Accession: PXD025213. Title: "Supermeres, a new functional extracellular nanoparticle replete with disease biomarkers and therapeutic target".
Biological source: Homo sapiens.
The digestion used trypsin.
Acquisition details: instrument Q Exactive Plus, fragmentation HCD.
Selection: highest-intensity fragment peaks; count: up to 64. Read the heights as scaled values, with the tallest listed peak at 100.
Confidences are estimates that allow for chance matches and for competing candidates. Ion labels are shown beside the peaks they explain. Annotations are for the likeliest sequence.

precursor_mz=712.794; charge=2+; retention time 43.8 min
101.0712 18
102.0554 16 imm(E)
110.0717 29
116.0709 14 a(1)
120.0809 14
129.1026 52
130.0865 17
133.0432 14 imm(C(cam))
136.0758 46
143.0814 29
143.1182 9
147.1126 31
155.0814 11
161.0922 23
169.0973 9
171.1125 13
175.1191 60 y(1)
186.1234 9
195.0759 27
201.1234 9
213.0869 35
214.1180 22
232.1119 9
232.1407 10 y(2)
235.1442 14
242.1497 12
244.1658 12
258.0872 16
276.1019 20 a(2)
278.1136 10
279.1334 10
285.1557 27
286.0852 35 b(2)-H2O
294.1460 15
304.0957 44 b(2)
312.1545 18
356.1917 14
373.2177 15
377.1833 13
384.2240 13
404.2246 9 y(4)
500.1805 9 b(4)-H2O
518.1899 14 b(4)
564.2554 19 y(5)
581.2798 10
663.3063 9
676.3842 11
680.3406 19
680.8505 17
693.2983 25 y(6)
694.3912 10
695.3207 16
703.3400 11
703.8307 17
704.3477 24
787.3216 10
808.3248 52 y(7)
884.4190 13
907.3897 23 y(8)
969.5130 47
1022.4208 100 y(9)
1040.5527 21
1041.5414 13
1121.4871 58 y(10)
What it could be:
1) (+42.01)-TC(+57.02)VDVDEC(+57.02)ATGR | good
Theoretical neutral mass: 1423.5708 Da; Matched intensity: 38%; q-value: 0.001; Protein match: Nephronectin (NPNT, Q6UXI9); Order not fixed by the main ion series: T1-C2, A9-T10